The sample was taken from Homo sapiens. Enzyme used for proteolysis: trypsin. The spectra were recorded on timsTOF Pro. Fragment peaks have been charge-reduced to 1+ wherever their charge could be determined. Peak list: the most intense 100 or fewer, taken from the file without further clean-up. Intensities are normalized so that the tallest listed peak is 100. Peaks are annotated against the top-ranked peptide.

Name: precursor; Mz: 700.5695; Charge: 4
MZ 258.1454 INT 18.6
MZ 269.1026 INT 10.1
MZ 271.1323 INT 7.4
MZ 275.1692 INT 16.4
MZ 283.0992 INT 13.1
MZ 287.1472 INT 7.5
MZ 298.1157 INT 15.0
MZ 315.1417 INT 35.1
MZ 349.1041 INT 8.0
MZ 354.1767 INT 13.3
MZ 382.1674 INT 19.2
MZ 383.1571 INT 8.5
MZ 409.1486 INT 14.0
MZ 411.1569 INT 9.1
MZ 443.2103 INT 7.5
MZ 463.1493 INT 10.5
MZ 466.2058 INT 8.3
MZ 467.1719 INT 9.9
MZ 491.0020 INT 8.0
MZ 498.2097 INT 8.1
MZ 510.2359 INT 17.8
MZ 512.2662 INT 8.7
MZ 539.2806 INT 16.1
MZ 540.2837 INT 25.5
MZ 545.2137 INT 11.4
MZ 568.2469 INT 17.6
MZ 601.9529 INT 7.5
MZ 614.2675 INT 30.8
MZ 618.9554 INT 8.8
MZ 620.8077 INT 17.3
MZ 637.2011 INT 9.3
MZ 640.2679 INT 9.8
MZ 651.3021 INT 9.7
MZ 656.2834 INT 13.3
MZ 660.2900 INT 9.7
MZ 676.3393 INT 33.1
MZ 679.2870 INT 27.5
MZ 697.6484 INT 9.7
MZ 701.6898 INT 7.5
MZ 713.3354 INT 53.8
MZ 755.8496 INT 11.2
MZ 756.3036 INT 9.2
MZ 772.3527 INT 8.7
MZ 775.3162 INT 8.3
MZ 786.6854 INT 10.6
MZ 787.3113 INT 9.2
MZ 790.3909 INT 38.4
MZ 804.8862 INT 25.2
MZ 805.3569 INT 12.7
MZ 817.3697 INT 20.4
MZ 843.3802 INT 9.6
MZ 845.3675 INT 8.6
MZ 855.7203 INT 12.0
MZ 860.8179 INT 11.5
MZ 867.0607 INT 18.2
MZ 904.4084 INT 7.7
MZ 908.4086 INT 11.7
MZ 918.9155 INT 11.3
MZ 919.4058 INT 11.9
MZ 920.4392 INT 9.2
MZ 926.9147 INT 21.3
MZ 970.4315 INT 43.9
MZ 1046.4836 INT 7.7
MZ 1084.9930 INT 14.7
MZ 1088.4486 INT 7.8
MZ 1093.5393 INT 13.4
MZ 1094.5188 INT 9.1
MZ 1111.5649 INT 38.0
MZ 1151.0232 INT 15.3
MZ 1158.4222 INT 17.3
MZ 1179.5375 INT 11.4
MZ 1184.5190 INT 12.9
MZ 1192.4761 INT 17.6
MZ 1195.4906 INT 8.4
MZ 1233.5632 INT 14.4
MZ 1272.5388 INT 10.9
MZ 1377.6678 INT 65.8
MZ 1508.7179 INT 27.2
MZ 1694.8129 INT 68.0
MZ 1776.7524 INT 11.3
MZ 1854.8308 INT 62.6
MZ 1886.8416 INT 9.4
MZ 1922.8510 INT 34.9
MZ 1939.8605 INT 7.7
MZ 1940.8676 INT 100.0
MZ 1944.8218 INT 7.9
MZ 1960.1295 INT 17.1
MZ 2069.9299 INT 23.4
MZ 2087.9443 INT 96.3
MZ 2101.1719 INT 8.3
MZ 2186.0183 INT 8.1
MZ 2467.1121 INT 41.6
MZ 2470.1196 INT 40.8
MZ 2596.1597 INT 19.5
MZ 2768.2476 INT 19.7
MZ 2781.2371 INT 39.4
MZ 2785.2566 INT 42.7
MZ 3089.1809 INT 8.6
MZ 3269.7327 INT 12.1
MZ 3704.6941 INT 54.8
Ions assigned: 275.1692 -> y2, 539.2806 -> y4, 676.3393 -> y5, 790.3909 -> y6, 1111.5649 -> y9, 620.8077 -> y10 2+, 1377.6678 -> y11, 926.9147 -> y15 2+, 1939.8605 -> y16, 970.4315 -> y16 2+, 2186.0183 -> y18, 315.1417 -> b2, 443.2103 -> b3, 614.2675 -> b5, 713.3354 -> b6, 258.1454 -> y2-NH3, 1093.5393 -> y9-H2O, 1094.5188 -> y9-NH3, 1922.8510 -> y16-NH3, 2069.9299 -> y17-NH3, 1084.9930 -> y18-NH3 2+, 2467.1121 -> y21-H2O, 2596.1597 -> y22-NH3, 298.1157 -> b2-NH3, 843.3802 -> b7-NH3, 1854.8308 -> b16-H2O, 287.1472 -> a2
Suggested sequence: WQQGNVFSC[Carbamidomethyl]S[Dehydrated]VM[Oxidation]HEALHNHYTQK
Probability correct: 85%
Elemental formula: C122H175N37O36S2 | Theoretical neutral mass: 2798.2442 Da | Bond coverage: 13 of 22 | Measured neutral mass: 2798.249 Da